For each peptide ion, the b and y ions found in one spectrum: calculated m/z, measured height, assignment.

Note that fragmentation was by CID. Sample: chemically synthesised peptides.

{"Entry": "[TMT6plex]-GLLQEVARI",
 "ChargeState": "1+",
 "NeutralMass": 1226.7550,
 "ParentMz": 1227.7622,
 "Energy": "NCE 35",
 "peakList": [[400.276,13,"b(2)"],[458.309,12,"y(4)"],[513.360,19,"b(3)"],[587.351,4,"y(5)"],[641.418,46,"b(4)"],[715.410,6,"y(6)"],[770.461,94,"b(5)"],[828.494,8,"y(7)"],[869.529,84,"b(6)"],[940.567,69,"b(7)"],[941.578,13,"y(8)"],[1096.668,100,"b(8)"]]}

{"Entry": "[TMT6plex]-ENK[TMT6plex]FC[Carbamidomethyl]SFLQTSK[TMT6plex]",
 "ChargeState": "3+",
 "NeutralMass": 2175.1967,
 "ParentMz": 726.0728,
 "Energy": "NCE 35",
 "peakList": [[359.213,9,"b(1)"],[376.276,21,"y(1)"],[415.760,9,"b(3)²⁺"],[463.308,43,"y(2)"],[473.256,4,"b(2)"],[489.295,20,"b(4)²⁺"],[520.303,3,"y(7)²⁺"],[564.355,89,"y(3)"],[569.310,38,"b(5)²⁺"],[600.318,1,"y(8)²⁺"],[612.826,60,"b(6)²⁺"],[673.852,6,"y(9)²⁺"],[686.360,100,"b(7)²⁺"],[692.414,76,"y(4)"],[742.902,80,"b(8)²⁺"],[805.498,44,"y(5)"],[806.932,96,"b(9)²⁺"],[830.514,3,"b(3)"],[852.481,9,"y(10)²⁺"],[857.455,25,"b(10)²⁺"],[900.971,10,"b(11)²⁺"],[909.503,18,"y(11)²⁺"],[952.567,15,"y(6)"],[977.582,4,"b(4)"],[1039.599,12,"y(7)"],[1137.613,2,"b(5)"],[1199.629,7,"y(8)"],[1224.645,3,"b(6)"],[1346.698,4,"y(9)"],[1371.713,5,"b(7)"],[1484.797,6,"b(8)"],[1612.856,2,"b(9)"]]}

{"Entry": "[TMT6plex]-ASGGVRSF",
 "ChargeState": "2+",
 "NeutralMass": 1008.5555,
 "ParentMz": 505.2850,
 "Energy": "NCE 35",
 "peakList": [[166.086,7,"y(1)"],[253.118,12,"y(2)"],[301.207,16,"b(1)"],[379.230,100,"b(6)²⁺"],[388.239,39,"b(2)"],[409.219,16,"y(3)"],[422.746,36,"b(7)²⁺"],[445.261,13,"b(3)"],[565.309,2,"y(5)"],[601.351,37,"b(5)"],[622.331,9,"y(6)"],[709.363,31,"y(7)"]]}

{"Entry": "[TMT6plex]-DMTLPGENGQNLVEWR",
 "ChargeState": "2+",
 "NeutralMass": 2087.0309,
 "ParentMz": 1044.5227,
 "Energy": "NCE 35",
 "peakList": [[345.197,19,"b(1)"],[361.198,12,"y(2)"],[476.238,12,"b(2)"],[577.285,31,"b(3)"],[690.369,50,"b(4)"],[787.422,6,"b(5)"],[844.444,6,"b(6)"],[872.428,38,"y(15)²⁺"],[944.495,6,"y(7)"],[973.486,6,"b(7)"],[1001.516,6,"y(8)"],[1115.559,12,"y(9)"],[1398.676,100,"y(12)"],[1511.760,12,"y(13)"],[1727.847,6,"b(14)"]]}

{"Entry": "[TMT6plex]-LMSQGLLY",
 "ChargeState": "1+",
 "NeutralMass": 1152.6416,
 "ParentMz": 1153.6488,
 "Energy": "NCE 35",
 "peakList": [[343.254,2,"b(1)"],[474.295,7,"b(2)"],[561.327,5,"b(3)"],[689.385,12,"b(4)"],[746.407,23,"b(5)"],[811.402,1,"y(7)"],[859.491,65,"b(6)"],[972.575,100,"b(7)"]]}

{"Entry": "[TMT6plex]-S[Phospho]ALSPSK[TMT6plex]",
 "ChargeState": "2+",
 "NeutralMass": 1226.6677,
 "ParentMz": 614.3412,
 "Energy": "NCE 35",
 "peakList": [[376.276,29,"y(1)"],[380.742,1,"y(5)²⁺"],[397.169,17,"b(1)"],[416.260,6,"y(6)²⁺"],[463.308,19,"y(2)"],[468.206,10,"b(2)"],[560.361,100,"y(3)"],[581.290,75,"b(3)"],[647.393,43,"y(4)"],[668.322,26,"b(4)"],[760.477,22,"y(5)"],[765.375,6,"b(5)"],[831.514,29,"y(6)"],[852.407,5,"b(6)"]]}

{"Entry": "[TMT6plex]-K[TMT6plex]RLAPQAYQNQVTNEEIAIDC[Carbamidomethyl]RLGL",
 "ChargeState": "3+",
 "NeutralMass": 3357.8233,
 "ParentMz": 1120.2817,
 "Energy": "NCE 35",
 "peakList": [[464.329,2,"b(4)²⁺"],[576.885,4,"b(6)²⁺"],[587.428,3,"b(1)"],[612.403,3,"b(7)²⁺"],[618.339,51,"y(5)"],[693.935,4,"b(8)²⁺"],[701.853,2,"y(12)²⁺"],[733.366,10,"y(6)"],[743.529,4,"b(2)"],[757.964,7,"b(9)²⁺"],[814.985,19,"b(10)²⁺"],[846.450,5,"y(7)"],[856.613,4,"b(3)"],[865.941,2,"y(15)²⁺"],[879.015,34,"b(11)²⁺"],[917.487,14,"y(8)"],[922.962,1,"y(16)²⁺"],[927.650,8,"b(4)"],[928.549,21,"b(12)²⁺"],[979.073,9,"b(13)²⁺"],[986.991,1,"y(17)²⁺"],[1024.703,1,"b(5)"],[1030.571,12,"y(9)"],[1036.094,16,"b(14)²⁺"],[1100.616,8,"b(15)²⁺"],[1104.042,1,"y(19)²⁺"],[1152.762,3,"b(6)"],[1159.614,8,"y(10)"],[1165.137,31,"b(16)²⁺"],[1221.679,19,"b(17)²⁺"],[1223.799,3,"b(7)"],[1257.198,11,"b(18)²⁺"],[1288.657,5,"y(11)"],[1313.740,14,"b(19)²⁺"],[1371.253,100,"b(20)²⁺"],[1386.862,5,"b(8)"],[1402.699,6,"y(12)"],[1503.747,14,"y(13)"],[1514.921,3,"b(9)"],[1585.861,1,"b(23)²⁺"],[1602.816,13,"y(14)"],[1628.964,1,"b(10)"],[1730.874,2,"y(15)"],[1844.917,2,"y(16)"]]}

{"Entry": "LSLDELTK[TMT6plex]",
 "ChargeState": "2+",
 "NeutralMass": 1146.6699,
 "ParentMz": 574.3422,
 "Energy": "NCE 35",
 "peakList": [[201.123,4,"b(2)"],[314.207,1,"b(3)"],[376.276,79,"y(1)"],[417.742,2,"y(5)²⁺"],[429.234,12,"b(4)"],[474.284,16,"y(6)²⁺"],[477.323,100,"y(2)"],[517.800,10,"y(7)²⁺"],[558.277,21,"b(5)"],[590.407,31,"y(3)"],[671.361,32,"b(6)"],[719.450,19,"y(4)"],[772.409,17,"b(7)"],[834.477,16,"y(5)"],[947.561,3,"y(6)"]]}